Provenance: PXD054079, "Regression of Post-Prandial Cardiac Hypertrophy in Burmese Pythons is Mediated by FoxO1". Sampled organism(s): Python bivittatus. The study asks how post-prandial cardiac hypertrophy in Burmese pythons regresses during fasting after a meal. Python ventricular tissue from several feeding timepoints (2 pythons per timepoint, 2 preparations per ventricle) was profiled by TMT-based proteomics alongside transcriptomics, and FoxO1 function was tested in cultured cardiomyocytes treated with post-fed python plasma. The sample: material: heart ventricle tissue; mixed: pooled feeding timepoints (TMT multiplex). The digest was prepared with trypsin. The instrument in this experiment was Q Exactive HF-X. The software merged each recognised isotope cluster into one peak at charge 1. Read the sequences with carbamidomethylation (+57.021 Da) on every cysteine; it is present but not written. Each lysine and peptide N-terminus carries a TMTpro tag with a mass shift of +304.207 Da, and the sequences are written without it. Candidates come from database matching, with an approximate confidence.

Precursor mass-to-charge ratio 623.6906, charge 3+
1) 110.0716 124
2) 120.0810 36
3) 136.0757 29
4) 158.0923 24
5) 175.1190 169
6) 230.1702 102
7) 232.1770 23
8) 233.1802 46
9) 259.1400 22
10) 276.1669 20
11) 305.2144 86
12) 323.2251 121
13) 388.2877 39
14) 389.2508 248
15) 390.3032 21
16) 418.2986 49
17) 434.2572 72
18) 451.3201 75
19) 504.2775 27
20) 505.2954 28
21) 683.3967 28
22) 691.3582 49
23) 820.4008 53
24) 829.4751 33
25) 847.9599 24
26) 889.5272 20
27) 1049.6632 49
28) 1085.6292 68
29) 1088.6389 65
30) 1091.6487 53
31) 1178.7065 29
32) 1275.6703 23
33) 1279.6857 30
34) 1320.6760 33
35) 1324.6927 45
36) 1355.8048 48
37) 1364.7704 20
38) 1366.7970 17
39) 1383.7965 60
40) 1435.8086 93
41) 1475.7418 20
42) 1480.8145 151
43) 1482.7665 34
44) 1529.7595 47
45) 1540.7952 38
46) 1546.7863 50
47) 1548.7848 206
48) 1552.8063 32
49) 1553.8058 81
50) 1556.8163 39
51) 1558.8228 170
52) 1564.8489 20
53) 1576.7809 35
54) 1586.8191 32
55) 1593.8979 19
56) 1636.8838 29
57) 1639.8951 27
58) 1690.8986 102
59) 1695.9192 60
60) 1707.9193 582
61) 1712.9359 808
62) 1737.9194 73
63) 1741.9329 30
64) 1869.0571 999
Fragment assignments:
  175.1190 y1 +R
  276.1669 y2 +T
  389.2508 y3 +L
  504.2775 y4 +D
  1049.6632 y6 +LK
  1178.7065 y7 +E
  1364.7704 y9 +GE
  1435.8086 y10 +A
  434.2572 b1 +E
  505.2954 b2 +A
  691.3582 b4 +GE
  820.4008 b5 +E
  683.3967 b7++ +LK
  1480.8145 b8 +D
  1593.8979 b9 +L
  158.0923 y1-NH3
  259.1400 y2-NH3
  1869.0571 p
  305.2144 intact tag
Assignment: EAGEELKDLTR [high, 99%]
Formula: C68[13C]14H139N17[15N]4O27; Theoretical neutral mass: 1868.0500 Da; Error: -0.0 ppm; Matched intensity: 37%; Backbone bonds with an ion: 8 of 10; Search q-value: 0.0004; Source protein: NEDD8 ultimate buster 1 (NUB1, A0A9F2QUX5); Location: 53-63; Organism: Python bivittatus; Measured neutral mass: 1868.050 Da; Stretches of unproven order: G3-E4, L6-K7